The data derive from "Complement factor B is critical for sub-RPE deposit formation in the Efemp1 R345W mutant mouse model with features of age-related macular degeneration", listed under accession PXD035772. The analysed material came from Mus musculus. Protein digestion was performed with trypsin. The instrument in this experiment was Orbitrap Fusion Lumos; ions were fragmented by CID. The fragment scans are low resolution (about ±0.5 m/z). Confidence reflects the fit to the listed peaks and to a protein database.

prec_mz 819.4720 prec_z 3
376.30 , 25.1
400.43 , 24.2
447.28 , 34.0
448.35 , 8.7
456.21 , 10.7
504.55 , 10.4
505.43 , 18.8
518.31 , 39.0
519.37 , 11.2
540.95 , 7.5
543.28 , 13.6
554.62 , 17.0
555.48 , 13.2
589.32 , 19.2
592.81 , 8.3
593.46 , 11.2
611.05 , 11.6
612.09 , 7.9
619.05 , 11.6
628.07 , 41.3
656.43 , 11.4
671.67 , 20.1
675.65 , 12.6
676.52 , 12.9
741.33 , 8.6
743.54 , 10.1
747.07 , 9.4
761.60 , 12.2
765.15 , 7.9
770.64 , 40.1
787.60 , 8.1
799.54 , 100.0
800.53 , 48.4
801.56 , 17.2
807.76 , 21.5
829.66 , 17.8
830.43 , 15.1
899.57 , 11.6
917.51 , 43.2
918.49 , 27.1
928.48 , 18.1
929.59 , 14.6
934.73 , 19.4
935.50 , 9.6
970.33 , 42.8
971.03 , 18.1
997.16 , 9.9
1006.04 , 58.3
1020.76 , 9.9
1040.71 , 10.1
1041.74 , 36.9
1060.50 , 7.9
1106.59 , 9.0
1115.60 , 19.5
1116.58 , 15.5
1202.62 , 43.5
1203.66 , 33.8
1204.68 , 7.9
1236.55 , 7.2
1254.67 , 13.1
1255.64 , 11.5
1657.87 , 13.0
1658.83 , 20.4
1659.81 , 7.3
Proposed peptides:
1. [+229.1629]-TLVLSSSPTSPTQEPLAAAK[+229.1629] (very strong, 99%)
Error: +0.1 ppm | Taxon: Mus musculus | Order not shown by the fragments: T1-V3, P8-T9, P11-Q13, P15-L16
Annotation:
ion	m/z
y_1	376.30
y_2	447.28
y_3	518.31
y_4	589.32
y_6	799.54
y_6²⁺	400.43
y_7	928.48
y_10	1254.67
y_10²⁺	628.07
y_11²⁺	671.67
y_13²⁺	770.64
b_3	543.28
b_4	656.43
b_5	743.54
b_7	917.51
b_9	1115.60
b_10	1202.62
b_13²⁺	765.15
b_14	1657.87
b_14²⁺	829.66
b_16²⁺	934.73
b_17²⁺	970.33
b_18²⁺	1006.04
y_10-H2O	1236.55
y_10-H2O²⁺	619.05
y_13-H2O²⁺	761.60
b_7-H2O	899.57
b_10-H2O²⁺	592.81
y_2+i	448.35
y_3+i	519.37
y_6+i	800.53
b_7+i	918.49
b_9+i	1116.58
b_10+i	1203.66
y_10+i	1255.64